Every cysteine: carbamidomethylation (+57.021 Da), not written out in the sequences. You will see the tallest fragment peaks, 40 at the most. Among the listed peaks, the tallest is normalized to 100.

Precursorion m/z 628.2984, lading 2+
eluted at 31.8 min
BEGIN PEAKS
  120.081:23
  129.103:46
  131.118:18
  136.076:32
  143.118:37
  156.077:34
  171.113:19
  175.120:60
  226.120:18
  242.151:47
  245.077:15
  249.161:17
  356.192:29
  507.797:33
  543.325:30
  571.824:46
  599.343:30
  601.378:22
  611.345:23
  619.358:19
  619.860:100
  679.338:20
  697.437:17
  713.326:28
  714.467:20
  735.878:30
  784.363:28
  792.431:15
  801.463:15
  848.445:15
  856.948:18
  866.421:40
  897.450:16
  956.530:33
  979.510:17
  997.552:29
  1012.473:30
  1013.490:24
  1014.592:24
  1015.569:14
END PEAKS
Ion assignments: 156.08 = y1, 713.33 = y5, 784.36 = y6, 897.45 = y7, 1012.47 = y8, 226.12 = b2-H2O
Ranked matches:
* DKDLAWIEEH [80%]

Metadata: Protease used: trypsin. Fragmentation: HCD; instrument: LTQ Orbitrap Elite.